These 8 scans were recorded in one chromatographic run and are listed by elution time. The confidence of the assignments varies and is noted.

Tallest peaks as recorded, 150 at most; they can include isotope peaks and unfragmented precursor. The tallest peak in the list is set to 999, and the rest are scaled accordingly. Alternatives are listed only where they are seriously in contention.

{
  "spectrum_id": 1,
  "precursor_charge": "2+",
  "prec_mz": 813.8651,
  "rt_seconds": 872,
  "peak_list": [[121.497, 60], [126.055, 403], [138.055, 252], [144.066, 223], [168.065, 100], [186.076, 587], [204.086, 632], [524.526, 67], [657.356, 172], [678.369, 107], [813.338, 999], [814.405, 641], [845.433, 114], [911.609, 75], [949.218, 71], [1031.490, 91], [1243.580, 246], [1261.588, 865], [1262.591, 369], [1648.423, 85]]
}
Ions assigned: no ion series assigned
Top candidate: unassigned

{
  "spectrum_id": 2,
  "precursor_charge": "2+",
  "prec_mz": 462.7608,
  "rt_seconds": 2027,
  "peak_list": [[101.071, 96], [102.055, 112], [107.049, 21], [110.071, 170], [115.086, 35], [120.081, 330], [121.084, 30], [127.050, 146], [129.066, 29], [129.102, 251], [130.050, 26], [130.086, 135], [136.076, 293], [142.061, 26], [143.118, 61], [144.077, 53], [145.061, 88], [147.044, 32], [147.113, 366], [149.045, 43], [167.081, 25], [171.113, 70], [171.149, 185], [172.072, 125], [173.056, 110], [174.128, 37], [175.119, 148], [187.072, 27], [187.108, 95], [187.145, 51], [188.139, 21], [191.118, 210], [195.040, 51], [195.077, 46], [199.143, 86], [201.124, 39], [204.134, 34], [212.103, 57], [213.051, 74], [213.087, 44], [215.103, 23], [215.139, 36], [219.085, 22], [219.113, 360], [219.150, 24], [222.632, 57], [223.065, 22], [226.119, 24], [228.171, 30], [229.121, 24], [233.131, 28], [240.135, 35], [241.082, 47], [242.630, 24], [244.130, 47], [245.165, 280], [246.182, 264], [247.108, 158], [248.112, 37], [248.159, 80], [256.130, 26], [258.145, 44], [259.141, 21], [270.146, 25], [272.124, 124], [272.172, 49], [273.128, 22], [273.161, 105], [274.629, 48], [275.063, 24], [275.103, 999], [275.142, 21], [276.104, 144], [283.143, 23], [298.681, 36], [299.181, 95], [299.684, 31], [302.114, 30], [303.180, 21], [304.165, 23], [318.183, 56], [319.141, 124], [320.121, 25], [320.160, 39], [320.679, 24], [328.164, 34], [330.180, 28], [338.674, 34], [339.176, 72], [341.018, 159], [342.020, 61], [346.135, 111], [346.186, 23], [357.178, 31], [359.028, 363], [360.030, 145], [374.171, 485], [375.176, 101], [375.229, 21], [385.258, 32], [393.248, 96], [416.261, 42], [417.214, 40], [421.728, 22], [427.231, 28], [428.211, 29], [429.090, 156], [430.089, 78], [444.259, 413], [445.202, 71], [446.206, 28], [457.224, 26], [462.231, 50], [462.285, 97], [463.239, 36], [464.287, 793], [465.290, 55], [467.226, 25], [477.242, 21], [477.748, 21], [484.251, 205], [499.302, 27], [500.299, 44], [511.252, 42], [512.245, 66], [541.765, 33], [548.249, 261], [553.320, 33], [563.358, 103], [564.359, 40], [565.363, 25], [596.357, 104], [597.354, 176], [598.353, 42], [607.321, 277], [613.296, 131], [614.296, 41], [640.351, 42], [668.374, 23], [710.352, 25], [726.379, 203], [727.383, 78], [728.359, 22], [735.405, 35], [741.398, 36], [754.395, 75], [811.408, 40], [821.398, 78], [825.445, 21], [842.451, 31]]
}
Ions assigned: y1 +R 175.12 | y4 +YSS 512.25 | y5 +T 613.30 | y6 +I 726.38 | y7 +V 825.45 | b2 +VV 199.14 | a2 171.15 | imm. Y 136.08 | y5 iso1 614.30 | y6 iso1 727.38
Top candidate: VVITYSSR (possible)
Likely interfering peptide: NGFYPATR, 2+, precursor 463.23. Ions: b2 172.07 | b3 319.14 | y4 444.26 | y5 607.32 | y6 754.40 | y7 811.41

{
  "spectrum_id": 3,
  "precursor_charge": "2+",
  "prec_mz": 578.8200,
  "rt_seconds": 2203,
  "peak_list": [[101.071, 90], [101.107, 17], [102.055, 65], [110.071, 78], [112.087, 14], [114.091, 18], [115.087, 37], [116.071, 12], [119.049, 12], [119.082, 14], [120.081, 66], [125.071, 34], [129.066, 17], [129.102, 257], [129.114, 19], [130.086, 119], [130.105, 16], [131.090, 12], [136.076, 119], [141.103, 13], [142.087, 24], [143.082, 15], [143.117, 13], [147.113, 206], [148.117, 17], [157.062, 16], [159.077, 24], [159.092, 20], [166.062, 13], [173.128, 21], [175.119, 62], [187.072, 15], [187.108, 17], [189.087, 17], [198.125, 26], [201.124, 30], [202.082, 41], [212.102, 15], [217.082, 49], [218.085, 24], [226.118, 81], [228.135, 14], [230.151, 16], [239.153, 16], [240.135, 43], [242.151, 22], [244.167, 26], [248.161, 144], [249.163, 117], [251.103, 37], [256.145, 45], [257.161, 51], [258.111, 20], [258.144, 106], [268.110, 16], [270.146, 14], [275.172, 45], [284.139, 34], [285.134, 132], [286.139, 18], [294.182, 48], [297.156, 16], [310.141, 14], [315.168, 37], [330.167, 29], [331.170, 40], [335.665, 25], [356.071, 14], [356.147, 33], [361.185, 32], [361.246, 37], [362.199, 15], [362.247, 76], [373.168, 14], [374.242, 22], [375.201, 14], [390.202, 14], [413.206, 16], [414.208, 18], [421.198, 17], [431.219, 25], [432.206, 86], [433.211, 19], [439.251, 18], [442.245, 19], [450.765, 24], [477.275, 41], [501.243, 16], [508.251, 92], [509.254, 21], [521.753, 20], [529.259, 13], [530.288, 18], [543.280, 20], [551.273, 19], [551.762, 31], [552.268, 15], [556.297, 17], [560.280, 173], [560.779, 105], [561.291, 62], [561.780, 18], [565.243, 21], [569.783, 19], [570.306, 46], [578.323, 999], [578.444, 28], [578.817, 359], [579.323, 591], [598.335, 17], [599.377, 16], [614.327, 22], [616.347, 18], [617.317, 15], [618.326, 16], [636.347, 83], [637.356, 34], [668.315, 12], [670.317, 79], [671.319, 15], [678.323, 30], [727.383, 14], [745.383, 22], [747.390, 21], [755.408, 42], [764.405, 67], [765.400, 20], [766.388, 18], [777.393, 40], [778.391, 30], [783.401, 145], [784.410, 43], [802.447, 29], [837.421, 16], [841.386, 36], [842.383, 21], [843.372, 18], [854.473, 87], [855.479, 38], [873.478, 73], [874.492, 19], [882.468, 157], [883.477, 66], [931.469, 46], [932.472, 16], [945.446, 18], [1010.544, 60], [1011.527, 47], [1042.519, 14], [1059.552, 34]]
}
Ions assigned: y1 +K 147.11 | y2 +Q 275.17 | y3 +V 374.24 | y4²⁺ +L 244.17 | y7²⁺ +REQ 450.77 | b1 +[Acetyl]-V 142.09 | b5 670.32 | b5²⁺ 335.67 | b6 +L 783.40 | b7 +V 882.47 | b8 +Q 1010.54 | y1-H2O 129.10 | y1-NH3 130.09 | y2-H2O 257.16 | y2-NH3 258.14 | b6-NH3 766.39 | a1 114.09 | a6 755.41 | a7 854.47 | precursor-NH3²⁺ 570.31 | precursor²⁺ 578.82 | internal REQ 414.21 | imm. Q 101.07 | imm. K 101.11 | imm. E 102.06 | imm. R-NH3 112.09 | imm. R 129.11 | y1-H2O iso1 130.11 | y1-NH3 iso1 131.09 | y1 iso1 148.12 | b5 iso1 671.32 | b6 iso1 784.41 | a7 iso1 855.48 | b7 iso1 883.48
Top candidate: [Acetyl]-VDREQLVQK (likely)

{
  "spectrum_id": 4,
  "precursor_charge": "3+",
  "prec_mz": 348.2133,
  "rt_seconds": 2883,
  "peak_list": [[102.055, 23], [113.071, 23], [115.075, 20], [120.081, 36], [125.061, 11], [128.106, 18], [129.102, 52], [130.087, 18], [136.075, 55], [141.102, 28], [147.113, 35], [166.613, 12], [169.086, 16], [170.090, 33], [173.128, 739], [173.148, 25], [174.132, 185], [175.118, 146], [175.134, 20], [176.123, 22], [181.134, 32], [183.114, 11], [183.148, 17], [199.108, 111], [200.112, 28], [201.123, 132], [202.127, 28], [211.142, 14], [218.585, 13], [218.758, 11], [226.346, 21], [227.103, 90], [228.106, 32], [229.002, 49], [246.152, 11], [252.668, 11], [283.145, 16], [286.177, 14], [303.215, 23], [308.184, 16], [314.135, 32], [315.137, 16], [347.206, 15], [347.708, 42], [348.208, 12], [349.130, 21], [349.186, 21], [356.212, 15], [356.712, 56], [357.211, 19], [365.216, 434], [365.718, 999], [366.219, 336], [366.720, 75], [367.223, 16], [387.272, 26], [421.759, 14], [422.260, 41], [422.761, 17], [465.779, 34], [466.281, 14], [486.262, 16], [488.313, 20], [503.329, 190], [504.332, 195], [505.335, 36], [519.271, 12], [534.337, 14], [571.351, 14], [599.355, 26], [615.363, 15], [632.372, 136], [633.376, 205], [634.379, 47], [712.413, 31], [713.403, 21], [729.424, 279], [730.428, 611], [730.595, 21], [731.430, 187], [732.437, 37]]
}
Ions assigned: y1 +R 175.12 | y2 +K 303.22 | y4 +SL 503.33 | y5 +E 632.37 | y6 +P 729.42 | y6²⁺ 365.22 | y7²⁺ +L 421.76 | b2 +IS 201.12 | y6-H2O²⁺ 356.21 | b2-H2O 183.11 | a2 173.13 | internal LP-CO 183.15 | internal PE-CO 199.11 | internal LP 211.14 | internal PE 227.10 | internal PES 314.14 | imm. E 102.06 | a2 iso1 174.13 | a2 iso2 175.13 | y1 iso1 176.12 | internal PE-CO iso1 200.11 | b2 iso1 202.13 | internal PE iso1 228.11
Top candidate: ISLPESLKR (probable)
PTMs: none | Mass error: -0.2 ppm | Explained intensity: 41% | Protein's organism: Homo sapiens

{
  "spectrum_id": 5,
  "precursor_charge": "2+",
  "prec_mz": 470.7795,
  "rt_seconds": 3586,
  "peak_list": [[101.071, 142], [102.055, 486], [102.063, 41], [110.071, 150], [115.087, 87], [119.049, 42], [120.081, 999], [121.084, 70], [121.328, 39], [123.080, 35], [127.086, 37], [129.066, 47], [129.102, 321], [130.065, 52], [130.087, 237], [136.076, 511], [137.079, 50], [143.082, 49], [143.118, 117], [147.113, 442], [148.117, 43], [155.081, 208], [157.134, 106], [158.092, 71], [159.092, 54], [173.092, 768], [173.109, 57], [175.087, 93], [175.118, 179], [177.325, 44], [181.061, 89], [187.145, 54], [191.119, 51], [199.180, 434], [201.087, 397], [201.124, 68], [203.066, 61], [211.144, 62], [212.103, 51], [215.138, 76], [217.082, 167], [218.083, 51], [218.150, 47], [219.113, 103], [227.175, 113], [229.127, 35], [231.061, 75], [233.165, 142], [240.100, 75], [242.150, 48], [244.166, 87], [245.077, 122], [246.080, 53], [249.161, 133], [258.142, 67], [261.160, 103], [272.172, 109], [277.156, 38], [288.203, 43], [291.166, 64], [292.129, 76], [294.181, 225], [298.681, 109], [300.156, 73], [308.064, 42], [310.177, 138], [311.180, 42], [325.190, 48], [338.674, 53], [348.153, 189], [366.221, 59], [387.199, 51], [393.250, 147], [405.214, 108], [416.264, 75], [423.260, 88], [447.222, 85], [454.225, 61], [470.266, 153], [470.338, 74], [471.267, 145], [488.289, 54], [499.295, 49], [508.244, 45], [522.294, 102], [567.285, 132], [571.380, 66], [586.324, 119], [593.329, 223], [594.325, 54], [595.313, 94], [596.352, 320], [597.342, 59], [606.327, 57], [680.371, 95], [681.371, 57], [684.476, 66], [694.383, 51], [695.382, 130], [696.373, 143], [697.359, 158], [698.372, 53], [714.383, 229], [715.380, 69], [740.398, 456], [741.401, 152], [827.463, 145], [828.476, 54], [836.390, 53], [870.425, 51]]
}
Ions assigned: y1 +K 147.11 | y2 +Y 310.18 | y3 +L 423.26 | y4 +Y 586.32 | y5 +Q 714.38 | y6 +L 827.46 | b2 +LL 227.18 | y1-H2O 129.10 | y1-NH3 130.09 | y5-NH3 697.36 | a2 199.18 | internal LQY 405.21 | imm. Q 101.07 | imm. Y 136.08 | imm. Y iso1 137.08 | y1 iso1 148.12 | y2 iso1 311.18 | y5 iso1 715.38
Top candidate: LLQYLYK (probable)
PTMs: none | Mass error: +1.6 ppm | Explained intensity: 24% | Protein's organism: Homo sapiens

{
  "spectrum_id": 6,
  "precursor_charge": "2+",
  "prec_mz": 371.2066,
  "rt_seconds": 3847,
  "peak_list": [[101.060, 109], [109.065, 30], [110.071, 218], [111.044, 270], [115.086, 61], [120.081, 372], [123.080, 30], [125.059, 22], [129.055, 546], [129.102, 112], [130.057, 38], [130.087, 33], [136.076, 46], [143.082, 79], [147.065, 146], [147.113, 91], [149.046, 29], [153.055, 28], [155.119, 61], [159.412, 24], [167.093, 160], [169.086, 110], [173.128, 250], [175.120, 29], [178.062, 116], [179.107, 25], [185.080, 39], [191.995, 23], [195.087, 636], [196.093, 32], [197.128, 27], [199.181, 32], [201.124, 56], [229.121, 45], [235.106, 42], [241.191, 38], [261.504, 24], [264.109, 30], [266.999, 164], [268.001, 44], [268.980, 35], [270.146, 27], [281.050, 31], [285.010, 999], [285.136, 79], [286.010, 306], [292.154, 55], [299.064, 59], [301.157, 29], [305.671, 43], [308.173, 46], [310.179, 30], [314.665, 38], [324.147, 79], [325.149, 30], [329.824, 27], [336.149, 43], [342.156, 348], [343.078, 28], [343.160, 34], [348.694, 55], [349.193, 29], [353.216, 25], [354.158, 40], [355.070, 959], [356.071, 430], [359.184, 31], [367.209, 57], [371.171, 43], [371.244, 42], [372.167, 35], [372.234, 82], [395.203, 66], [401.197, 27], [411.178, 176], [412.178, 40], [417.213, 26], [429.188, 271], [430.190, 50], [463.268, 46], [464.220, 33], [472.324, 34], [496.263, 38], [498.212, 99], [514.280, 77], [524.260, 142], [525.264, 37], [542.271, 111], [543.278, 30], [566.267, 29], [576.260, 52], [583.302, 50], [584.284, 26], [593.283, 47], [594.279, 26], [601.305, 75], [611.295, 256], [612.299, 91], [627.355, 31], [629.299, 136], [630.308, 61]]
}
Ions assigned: no ion series assigned
Top candidate: no confident match

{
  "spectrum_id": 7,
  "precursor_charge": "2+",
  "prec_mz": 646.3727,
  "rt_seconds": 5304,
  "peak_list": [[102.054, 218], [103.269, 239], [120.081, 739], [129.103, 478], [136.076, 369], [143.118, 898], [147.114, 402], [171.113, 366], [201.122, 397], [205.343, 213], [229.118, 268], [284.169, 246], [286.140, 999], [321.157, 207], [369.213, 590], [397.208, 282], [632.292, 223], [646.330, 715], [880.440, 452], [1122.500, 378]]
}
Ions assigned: no ion series assigned
Top candidate: unknown

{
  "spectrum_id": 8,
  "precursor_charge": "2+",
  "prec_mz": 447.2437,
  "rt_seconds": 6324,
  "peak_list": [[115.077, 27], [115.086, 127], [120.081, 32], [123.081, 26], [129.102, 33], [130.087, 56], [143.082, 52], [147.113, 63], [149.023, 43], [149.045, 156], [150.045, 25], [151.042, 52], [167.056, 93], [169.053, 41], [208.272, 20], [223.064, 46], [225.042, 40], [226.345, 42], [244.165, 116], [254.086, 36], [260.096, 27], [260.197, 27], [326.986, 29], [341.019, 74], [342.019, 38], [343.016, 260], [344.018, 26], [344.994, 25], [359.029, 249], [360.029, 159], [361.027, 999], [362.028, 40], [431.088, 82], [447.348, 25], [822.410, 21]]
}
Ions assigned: no ion series assigned
Top candidate: no reliable match

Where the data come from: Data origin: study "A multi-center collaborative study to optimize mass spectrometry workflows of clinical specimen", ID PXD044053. The sample originates from Homo sapiens. Pooled plasma or CSF digested with lab-specific protocols (in-gel, in-solution, SP3, PreOmics kits; trypsin or LysC-trypsin), iRT peptides spiked; nano/micro-flow LC on Orbitrap (Exploris, Q Exactive HF/HF-X) or timsTOF, DDA and DIA, ten replicates per setup. The digestion used trypsin. MS/MS fragmentation: HCD.